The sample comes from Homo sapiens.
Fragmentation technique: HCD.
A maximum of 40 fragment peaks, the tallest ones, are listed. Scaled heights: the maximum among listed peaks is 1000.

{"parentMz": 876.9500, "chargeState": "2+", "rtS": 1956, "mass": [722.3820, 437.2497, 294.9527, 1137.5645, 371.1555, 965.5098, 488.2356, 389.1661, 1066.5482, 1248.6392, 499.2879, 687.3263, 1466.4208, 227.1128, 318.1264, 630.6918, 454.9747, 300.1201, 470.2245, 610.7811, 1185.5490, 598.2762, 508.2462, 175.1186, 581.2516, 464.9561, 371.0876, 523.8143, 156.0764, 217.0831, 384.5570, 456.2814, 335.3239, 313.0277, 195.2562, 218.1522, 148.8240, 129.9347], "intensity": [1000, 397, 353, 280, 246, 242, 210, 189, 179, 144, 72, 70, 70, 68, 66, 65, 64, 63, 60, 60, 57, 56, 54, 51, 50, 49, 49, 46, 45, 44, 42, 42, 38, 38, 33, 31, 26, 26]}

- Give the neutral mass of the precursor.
  The m/z less the proton mass (1.00728), all multiplied by 2, is 1751.885 Da.

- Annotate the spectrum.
  y_1+: 156.0764
y_2+: 227.1128
y_4+: 437.2497
y_7+: 722.3820
y_10+: 965.5098
y_11+: 1066.5482
b_2+: 217.0831
b_3+: 318.1264
b_4+: 389.1661
b_5+: 488.2356
b_7+: 687.3263
y_13-NH3+: 1248.6392
b_3-H2O+: 300.1201
b_4-H2O+: 371.1555
b_5-H2O+: 470.2245
b_6-H2O+: 598.2762

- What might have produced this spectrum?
  TDTAVQATGSVPSTPIAH, probability 90%

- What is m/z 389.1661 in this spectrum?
  That peak, m/z 389.1661, is b_4+: the first 4 residues (TDTA), charge 1+.

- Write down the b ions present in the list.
  b2, b3, b4, b5 and b7.

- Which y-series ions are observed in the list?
  y1, y2, y4, y7, y10 and y11.